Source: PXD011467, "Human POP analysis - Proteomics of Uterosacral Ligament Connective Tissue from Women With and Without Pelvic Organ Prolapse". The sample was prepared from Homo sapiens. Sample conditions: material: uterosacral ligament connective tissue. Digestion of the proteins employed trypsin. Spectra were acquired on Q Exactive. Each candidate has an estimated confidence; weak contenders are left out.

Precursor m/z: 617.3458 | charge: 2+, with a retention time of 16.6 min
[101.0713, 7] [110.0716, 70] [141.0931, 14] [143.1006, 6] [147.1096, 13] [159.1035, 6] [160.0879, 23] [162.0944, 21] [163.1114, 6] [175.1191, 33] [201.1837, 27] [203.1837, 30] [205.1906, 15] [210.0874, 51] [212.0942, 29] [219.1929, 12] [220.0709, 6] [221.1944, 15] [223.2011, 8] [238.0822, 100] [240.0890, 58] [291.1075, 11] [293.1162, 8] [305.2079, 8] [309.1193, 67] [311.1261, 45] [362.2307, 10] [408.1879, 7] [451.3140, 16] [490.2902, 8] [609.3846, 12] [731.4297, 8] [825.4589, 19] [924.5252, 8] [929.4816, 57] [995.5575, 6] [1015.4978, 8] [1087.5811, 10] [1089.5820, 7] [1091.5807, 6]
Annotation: 175.1191 (y1 +R), 362.2307 (b1 +[+304.2054]-G), 490.2902 (b2 +Q), 731.4297 (b4 +QL), 101.0713 (Imm-Q)
Candidate peptides: {"[+304.2054]-GQQLQAER": 0.90}
Molecular formula: C44[13C]7H88N17[15N]O17
Intensity explained: 8%
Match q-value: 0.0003
Source protein: Myosin-11 (MYH11, P35749)
Residues: 938-945
Measured neutral mass: 1232.677 Da
Order taken from the database: Q3-L4, Q5-E7